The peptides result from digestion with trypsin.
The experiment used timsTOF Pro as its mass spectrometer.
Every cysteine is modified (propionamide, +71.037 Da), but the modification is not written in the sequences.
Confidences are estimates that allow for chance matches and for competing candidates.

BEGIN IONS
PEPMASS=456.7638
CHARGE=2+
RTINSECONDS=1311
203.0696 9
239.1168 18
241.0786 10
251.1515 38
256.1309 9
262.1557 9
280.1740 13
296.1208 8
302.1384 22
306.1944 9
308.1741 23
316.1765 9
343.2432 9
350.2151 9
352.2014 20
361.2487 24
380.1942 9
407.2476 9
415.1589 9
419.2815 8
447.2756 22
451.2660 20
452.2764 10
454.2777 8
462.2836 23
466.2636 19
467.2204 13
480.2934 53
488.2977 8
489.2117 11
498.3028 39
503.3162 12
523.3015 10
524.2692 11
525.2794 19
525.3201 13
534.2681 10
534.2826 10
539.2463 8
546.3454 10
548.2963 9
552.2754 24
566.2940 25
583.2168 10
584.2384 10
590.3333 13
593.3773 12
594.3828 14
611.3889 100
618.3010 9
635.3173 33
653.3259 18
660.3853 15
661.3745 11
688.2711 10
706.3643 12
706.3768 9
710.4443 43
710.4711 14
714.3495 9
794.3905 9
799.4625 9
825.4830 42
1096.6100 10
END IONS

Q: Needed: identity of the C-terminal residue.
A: The residue is lysine (K).

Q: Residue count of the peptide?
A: The peptide has 8 residues.

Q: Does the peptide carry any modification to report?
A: No, there is none to report.

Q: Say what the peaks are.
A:
y3 +TIK 361.2487
y4 +H 498.3028
y5 +L 611.3889
y5++ 306.1944
y6 +V 710.4443
y7 +D 825.4830
b2 +SD 203.0696
b3 +V 302.1384
b5 +LH 552.2754
b6 +T 653.3259
y4-H2O 480.2934
y5-H2O 593.3773
b5-H2O 534.2681
b6-H2O 635.3173
internal LH 251.1515
internal VLHT 451.2660

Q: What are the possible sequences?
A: SDVLHTIK
Probability: 0.99
Not ruled out: -

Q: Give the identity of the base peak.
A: The ion y5 accounts for m/z 611.3889: the last 5 residues (LHTIK), charge 1+.

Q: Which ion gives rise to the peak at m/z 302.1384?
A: m/z 302.1384 is b3: the first 3 residues (SDV), charge 1+.

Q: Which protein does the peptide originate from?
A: 1-phosphatidylinositol 4,5-bisphosphate phosphodiesterase gamma-1 (PLCG1, P19174), residues 391 to 398.

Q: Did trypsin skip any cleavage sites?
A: None present.